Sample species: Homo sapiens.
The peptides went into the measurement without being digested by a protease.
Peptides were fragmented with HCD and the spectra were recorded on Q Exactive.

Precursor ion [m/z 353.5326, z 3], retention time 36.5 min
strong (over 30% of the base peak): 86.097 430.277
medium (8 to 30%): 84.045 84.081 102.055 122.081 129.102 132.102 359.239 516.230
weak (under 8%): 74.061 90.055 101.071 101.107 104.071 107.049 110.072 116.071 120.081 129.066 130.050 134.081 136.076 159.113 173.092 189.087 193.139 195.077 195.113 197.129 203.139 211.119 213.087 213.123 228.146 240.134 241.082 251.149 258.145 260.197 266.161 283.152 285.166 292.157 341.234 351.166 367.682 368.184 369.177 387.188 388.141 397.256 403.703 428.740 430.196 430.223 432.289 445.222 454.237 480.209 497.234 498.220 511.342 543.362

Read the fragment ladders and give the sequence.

Precursor m/z = 353.5326, charge = 3+, neutral mass = 1057.576 Da.

y series (read from the C-terminus; start 19.018, water plus a proton):
y1 90.055: +71.037 = A
y2 203.139: +113.084 = L/I
y3 359.239: +156.100 = R
y4 430.277: +71.038 = A
y5 543.362: +113.085 = L/I
Final y -> MH+: 515.22 = a gap, left open

For the b series, read from the N-terminus and start from a proton (1.007):
b2 258.145: +257.138 = perhaps E + K, or R + T (order unknown)
b3 387.188: +129.043 = E
b4 516.230: +129.042 = E

Partial sequence: {257.138}EELARLA. L is written for L/I.

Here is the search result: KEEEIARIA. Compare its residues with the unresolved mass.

KE accounts for the 257.138 gap (calc. 257.138).
Calculated mass 1057.577 Da; observed 1057.576 Da.

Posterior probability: 99%
Assigned peaks: 84.05 = immonium E-H2O; 84.08 = immonium K-NH3; 86.10 = immonium L/I; 90.06 = y1; 101.11 = a1; 102.06 = immonium E; 203.14 = y2; 228.15 = AR internal; 240.13 = b2-H2O; 258.15 = b2; 359.24 = y3; 369.18 = b3-H2O; 387.19 = b3; 430.28 = y4; 498.22 = b4-H2O; 516.23 = b4; 543.36 = y5